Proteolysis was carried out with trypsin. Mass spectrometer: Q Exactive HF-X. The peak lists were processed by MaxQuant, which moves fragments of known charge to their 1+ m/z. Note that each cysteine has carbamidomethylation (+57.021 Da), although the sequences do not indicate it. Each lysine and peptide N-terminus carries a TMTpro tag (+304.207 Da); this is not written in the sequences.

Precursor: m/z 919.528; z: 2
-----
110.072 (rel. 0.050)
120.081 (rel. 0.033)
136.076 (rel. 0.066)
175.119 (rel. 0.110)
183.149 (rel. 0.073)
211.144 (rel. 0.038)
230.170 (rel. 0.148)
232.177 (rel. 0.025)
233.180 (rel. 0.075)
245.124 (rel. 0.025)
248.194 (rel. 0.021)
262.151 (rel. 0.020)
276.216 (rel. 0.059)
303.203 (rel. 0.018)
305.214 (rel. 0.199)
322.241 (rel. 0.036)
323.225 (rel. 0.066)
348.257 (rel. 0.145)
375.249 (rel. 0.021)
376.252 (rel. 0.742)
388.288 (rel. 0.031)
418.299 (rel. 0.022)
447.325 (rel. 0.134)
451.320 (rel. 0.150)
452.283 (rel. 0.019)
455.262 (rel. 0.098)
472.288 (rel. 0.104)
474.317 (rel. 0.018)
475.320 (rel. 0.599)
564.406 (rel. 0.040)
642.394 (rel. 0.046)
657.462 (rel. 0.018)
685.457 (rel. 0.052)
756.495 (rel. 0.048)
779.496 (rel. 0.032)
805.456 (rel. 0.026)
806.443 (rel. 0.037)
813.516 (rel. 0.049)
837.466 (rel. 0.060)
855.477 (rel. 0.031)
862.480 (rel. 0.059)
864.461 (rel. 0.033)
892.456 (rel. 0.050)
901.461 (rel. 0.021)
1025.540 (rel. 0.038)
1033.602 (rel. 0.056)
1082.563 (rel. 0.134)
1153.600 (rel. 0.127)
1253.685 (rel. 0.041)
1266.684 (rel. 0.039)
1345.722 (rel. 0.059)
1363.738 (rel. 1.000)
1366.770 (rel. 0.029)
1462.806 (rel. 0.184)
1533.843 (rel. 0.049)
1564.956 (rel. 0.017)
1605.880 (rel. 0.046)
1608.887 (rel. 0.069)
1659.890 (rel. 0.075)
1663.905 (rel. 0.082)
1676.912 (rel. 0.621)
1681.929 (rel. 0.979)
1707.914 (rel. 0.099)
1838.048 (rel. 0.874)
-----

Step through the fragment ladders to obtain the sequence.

Precursor m/z = 919.528, charge = 2+, neutral mass = 1837.041 Da.

y series, reading in from the C-terminus, initial value water plus a proton (19.018):
y1 175.119: +156.101 = R
y2 262.151: +87.032 = S
y4 472.288: +210.137 = a gap that fits L/I + P (order open)
y6 642.394: +170.106 = a gap that fits A + V, or G + L/I (order open)
y7 805.456: +163.062 = Y
y8 862.480: +57.024 = G
y9 1025.540: +163.060 = Y
y10 1082.563: +57.023 = G
y11 1153.600: +71.037 = A
y12 1266.684: +113.084 = L/I
y13 1363.738: +97.054 = P
y14 1462.806: +99.068 = V
Last y ion to MH+: 375.24 = A with the terminal +304.21

b ladder (N-terminus first), start = proton (1.007):
b1 376.252: +375.245 = A with the terminal +304.21
b2 475.320: +99.068 = V
b4 685.457: +210.137 = a gap that fits L/I + P (order open)
b5 756.495: +71.038 = A
b6 813.516: +57.021 = G
b8 1033.602: +220.086 = a gap that fits G + Y (order open)
b10 1253.685: +220.083 = a gap that fits G + Y (order open)
b11 1366.770: +113.085 = L/I

The complement of y 642.394 lies 57.02 from b 1253.685: G

So far the sequence reads AVPLAGYGYGL[gap 210.137]SR, with masses in place of the unread parts. L = Leu or Ile.

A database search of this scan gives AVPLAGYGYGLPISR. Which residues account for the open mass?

210.137 = PI (calculated 210.137)
The whole peptide comes to 1837.042 Da, against 1837.041 measured.

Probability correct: 0.99
Fragment assignments:
m/z 175.12: y1
m/z 262.15: y2
m/z 472.29: y4
m/z 642.39: y6
m/z 805.46: y7
m/z 862.48: y8
m/z 1025.54: y9
m/z 1082.56: y10
m/z 1153.60: y11
m/z 1266.68: y12
m/z 1363.74: y13
m/z 1462.81: y14
m/z 376.25: b1
m/z 475.32: b2
m/z 685.46: b4
m/z 756.50: b5
m/z 813.52: b6
m/z 1033.60: b8
m/z 1253.69: b10
m/z 1366.77: b11
m/z 245.12: y2-NH3
m/z 455.26: y4-NH3
m/z 1345.72: y13-H2O
m/z 348.26: a1
m/z 447.33: a2
m/z 657.46: a4
m/z 1838.05: p
m/z 183.15: internal PL-CO
m/z 211.14: internal PL
m/z 136.08: immonium Y
m/z 305.21: cleaved tag